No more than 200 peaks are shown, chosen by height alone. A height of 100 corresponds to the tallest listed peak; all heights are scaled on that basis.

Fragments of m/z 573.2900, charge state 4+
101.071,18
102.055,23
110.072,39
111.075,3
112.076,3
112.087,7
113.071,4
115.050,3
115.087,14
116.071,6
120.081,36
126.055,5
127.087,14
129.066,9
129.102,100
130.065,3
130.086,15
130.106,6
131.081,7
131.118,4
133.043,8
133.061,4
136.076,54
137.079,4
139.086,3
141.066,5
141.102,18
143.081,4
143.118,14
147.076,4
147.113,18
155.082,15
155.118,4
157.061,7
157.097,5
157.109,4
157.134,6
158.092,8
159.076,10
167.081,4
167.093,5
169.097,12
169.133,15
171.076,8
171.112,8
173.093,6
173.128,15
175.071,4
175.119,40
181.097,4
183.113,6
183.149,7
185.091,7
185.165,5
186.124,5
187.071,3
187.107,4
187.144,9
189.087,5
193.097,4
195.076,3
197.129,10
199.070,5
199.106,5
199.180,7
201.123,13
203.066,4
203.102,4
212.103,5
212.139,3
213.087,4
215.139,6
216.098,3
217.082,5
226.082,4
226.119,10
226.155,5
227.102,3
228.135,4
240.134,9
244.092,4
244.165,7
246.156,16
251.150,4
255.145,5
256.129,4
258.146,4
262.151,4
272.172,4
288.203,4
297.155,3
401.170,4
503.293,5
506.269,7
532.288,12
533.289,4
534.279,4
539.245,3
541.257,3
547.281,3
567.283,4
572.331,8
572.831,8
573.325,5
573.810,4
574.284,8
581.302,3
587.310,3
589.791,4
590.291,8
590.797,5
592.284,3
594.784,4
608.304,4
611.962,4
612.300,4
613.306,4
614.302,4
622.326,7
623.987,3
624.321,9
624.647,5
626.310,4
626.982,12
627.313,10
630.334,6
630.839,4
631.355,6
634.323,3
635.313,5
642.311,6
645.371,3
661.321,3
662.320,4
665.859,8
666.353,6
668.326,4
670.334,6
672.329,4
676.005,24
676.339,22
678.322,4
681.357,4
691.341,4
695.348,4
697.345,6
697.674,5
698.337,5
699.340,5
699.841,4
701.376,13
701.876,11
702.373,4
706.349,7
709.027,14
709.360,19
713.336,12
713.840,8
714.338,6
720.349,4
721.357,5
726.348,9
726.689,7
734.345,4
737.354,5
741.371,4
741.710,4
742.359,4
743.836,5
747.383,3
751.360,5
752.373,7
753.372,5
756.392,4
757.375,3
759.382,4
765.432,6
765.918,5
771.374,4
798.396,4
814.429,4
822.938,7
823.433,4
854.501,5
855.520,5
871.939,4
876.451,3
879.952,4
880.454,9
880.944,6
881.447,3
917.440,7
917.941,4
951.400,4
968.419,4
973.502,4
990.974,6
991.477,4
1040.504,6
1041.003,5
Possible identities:
1. LSSDQNDKAASAAREELKEAR picked at isotope +1, probability 60%
2. LSSDQN(deam)DKAASAAREELKEAR, probability 25%
Protein match: Lamin-B2 (LMNB2, Q03252)
Observed mass: 2289.131 Da (M+1 peak)
Explained peaks for the leading candidate:
ion	m/z
imm(Q)	101.071
imm(E)	102.055
imm(R-17)	112.087
y1-18	157.109
y1-17	158.092
a2	173.128
y1	175.119
b2-18	183.113
b2	201.123
y2	246.156
y4	503.293
b12(2+)	594.784
y11(2+)	630.334
y11(2+) isotope	630.839
y12(2+)	665.859
b14-18(2+)	699.340
b14-18(2+) isotope	699.841
y13(2+)	701.376
y13(2+) isotope	701.876
y13(2+) 2nd isotope	702.373
y14(2+)	765.432
y15-17(2+)	814.429
y15(2+)	822.938
y15(2+) isotope	823.433
y16(2+)	879.952
y16(2+) isotope	880.454

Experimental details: The sample derives from Homo sapiens. The sample: material: peripheral blood mononuclear cells; treatment: untreated control; extract: nuclear proteins; method: Q Exactive LC-MS/MS. Peptides were generated by digestion with trypsin. The data were collected using HCD fragmentation.